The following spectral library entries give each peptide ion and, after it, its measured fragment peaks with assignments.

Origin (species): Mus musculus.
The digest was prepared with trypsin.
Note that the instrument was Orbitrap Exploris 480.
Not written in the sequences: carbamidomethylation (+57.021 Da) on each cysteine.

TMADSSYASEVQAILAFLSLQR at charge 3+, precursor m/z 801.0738
120.080  35 imm F; 129.101  9; 136.075  24 imm Y; 157.097  22; 157.133  12 AI-CO internal; 159.091  9;
169.133  34; 175.118  34 y1; 183.185  19; 185.128  9 AI internal; 187.108  8; 187.143  10;
197.128  28; 199.180  9; 201.123  11 LS internal; 205.099  31 a2; 211.179  39; 227.066  19;
228.132  11 VQ internal; 231.096  9; 233.095  18 b2; 239.174  34; 243.133  9; 262.150  10;
286.150  8 y2-NH3; 296.196  10; 316.149  10 SEV internal; 359.155  11; 416.263  10 y3; 419.244  9;
503.293  44 y4; 547.280  21; 571.738  13; 580.789  10; 616.380  25 y5; 617.307  11;
662.308  12; 671.287  18; 720.344  27; 738.274  8 b7-H2O; 763.445  82 y6; 782.406  8;
793.351  17; 827.313  8 b8; 834.480  100 y7; 851.386  19; 906.439  14; 938.417  82;
947.564  89 y8; 977.459  9; 980.371  12; 989.533  8; 1003.529  11; 1025.391  12 b10-H2O;
1037.490  54; 1038.469  13; 1043.397  15 b10; 1060.655  25 y9; 1131.683  22 y10; 1136.555  18;
1233.614  85; 1259.740  18 y11; 1341.558  17 b13; 1362.635  13
Confidence: 0.99

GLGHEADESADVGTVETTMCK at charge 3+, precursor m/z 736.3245
110.071  12 imm H; 120.080  4; 129.101  17 y1-H2O; 130.085  4 y1-NH3; 133.042  6 imm C(cam); 136.075  11;
143.117  6 a2; 147.112  11 y1; 159.075  11 SA internal; 173.127  9 TV-CO internal; 175.118  9; 187.070  7 AD internal;
187.107  7; 201.122  8 TV internal; 212.139  5; 215.137  5; 227.048  5; 229.116  4 VE internal;
240.133  7; 248.159  5; 274.101  10 SAD internal; 289.129  5 y2-H2O; 307.141  26 y2; 330.165  5 TVE internal;
343.172  4; 365.189  6 b4; 438.182  18 y3; 448.688  6 b9^2; 475.199  4 b10-H2O^2; 494.233  12 b5;
537.271  5 a6; 539.227  14 y4; 551.789  5; 557.779  5; 565.269  8 b6; 606.280  16;
615.300  5; 623.337  6; 640.277  26 y5; 680.294  16 b7; 705.349  11; 718.363  8;
727.366  6; 751.305  11 y6-H2O; 769.316  45 y6; 809.336  29 b8; 842.406  7; 843.409  12;
868.389  19 y7; 878.359  12; 878.367  16 b9-H2O; 896.370  18 b9; 930.538  10; 949.394  7 b10-H2O;
956.495  7; 967.407  9 b10; 969.435  12 y8; 1008.442  24 y9-H2O; 1018.458  5; 1026.451  62 y9;
1082.434  100 b11; 1107.603  6; 1181.507  11 b12; 1321.538  6
Confidence: 0.99